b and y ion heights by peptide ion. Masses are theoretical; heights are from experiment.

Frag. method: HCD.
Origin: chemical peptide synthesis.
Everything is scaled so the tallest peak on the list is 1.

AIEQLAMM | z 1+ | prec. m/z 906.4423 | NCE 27
150.058: 0.04 <y1>
185.128: 0.25 <b2>
281.099: 0.09 <y2>
314.171: 0.24 <b3>
442.230: 1.00 <b4>
465.220: 0.07 <y4>
555.314: 0.67 <b5>
626.351: 0.84 <b6>
757.391: 0.29 <b7>

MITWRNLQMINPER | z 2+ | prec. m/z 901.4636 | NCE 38
175.119: 1.00 <y1>
245.132: 0.32 <b2>
346.180: 0.26 <b3>
401.214: 0.39 <y3>
515.257: 0.21 <y4>
522.276: 0.13 <b8 2+>
688.360: 0.13 <b5>
759.382: 0.16 <y6>
887.440: 0.18 <y7>
1000.524: 0.26 <y8>
1043.546: 0.16 <b8>
1114.567: 0.34 <y9>
1401.713: 0.26 <b11>
1627.808: 0.16 <b13>

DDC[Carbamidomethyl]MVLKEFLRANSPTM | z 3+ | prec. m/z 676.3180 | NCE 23
150.058: 0.67 <y1>
231.061: 0.02 <b2>
251.106: 0.05 <y2>
348.159: 0.20 <y3>
391.092: 0.05 <b3>
435.191: 0.05 <y4>
522.132: 0.03 <b4>
621.201: 0.05 <b5>
703.877: 0.03 <y12 2+>
704.342: 0.05 <b11 2+>
734.285: 0.02 <b6>
753.411: 0.03 <y13 2+>
776.372: 0.02 <y7>
796.882: 0.12 <b13 2+>
818.931: 0.03 <y14 2+>
840.398: 0.60 <b14 2+>
888.924: 0.03 <b15 2+>
898.946: 0.03 <y15 2+>
939.448: 1.00 <b16 2+>